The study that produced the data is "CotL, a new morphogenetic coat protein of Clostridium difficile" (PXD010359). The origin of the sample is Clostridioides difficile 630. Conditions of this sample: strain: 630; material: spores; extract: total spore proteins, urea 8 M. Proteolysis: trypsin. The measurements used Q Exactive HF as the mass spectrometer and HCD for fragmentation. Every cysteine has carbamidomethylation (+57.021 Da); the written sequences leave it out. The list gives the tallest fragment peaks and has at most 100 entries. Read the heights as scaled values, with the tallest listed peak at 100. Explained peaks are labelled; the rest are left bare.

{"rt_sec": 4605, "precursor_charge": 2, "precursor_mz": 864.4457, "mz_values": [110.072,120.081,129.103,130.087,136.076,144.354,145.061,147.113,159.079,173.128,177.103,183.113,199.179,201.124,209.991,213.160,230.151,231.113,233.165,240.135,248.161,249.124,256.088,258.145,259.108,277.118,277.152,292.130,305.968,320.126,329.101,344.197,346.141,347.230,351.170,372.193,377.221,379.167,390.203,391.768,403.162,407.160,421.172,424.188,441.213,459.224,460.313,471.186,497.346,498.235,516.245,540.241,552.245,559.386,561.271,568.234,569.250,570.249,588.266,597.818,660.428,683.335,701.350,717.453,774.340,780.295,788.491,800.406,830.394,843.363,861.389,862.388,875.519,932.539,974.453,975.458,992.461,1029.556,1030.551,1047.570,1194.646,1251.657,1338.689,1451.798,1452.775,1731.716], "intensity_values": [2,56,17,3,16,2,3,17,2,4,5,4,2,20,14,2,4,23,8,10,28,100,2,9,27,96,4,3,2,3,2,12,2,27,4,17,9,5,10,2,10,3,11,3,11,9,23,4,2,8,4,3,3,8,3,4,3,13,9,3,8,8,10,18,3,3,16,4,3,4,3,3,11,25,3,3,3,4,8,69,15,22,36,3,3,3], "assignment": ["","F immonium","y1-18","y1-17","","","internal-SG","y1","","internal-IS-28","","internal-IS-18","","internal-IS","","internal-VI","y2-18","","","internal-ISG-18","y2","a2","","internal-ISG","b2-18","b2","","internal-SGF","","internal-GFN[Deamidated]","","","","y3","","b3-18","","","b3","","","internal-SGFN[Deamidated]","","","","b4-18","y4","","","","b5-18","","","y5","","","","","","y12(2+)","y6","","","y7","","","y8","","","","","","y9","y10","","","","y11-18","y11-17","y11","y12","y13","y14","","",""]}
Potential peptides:
* EFISGFN[Deamidated]GSAGTVIVTK (0.99)
PTMs: deamidation on N7; Molecular formula: C78H122N18O26; Explained intensity: 74%; Cleavages seen: 15 of 16; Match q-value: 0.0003; Species: Clostridioides difficile; Observed mass: 1726.877 Da; Residues whose order the peaks leave open: E1-F2